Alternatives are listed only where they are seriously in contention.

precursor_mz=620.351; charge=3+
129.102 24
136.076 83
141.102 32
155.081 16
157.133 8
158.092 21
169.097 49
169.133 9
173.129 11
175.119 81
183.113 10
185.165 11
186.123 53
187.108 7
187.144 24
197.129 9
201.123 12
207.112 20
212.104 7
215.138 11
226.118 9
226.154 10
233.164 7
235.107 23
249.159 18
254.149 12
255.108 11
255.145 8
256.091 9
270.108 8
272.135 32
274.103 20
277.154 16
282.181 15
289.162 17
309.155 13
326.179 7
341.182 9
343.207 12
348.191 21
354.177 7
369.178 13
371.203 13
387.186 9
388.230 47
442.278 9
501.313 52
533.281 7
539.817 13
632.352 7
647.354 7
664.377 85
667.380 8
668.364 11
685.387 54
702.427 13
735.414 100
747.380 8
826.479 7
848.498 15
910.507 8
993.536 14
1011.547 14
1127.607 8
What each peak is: 175.119 [y1+ +R], 289.162 [y2+ +N], 388.230 [y3+ +V], 501.313 [y4+ +L], 664.377 [y5+ +Y], 735.414 [y6+ +A], 848.498 [y7+ +I], 274.103 [b3+ +GDT], 387.186 [b4+ +I], 685.387 [b6+ +K(cam)L], 1011.547 [b10+], 158.092 [y1-NH3+], 272.135 [y2-NH3+], 371.203 [y3-NH3+], 647.354 [y5-NH3+], 256.091 [b3-H2O+], 369.178 [b4-H2O+], 667.380 [b6-H2O+], 668.364 [b6-NH3+], 993.536 [b10-H2O+], 141.102 [int(PA-CO)], 169.097 [int(PA)], 187.144 [int(TI-CO)], 197.129 [int(TI-H2O)], 207.112 [int(AY-CO)], 215.138 [int(TI)], 226.118 [int(PAG)], 235.107 [int(AY)], 249.159 [int(YL-CO)], 277.154 [int(YL)], 282.181 [int(LPA)], 348.191 [int(IAY)], 136.076 [imm Y]
Best match: GDTIK(cam)LPAGTIAYLVNR
Reliability: 75%
Other contenders: anything else (25%)

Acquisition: Protein cleavage by trypsin. Precursor fragmentation: HCD.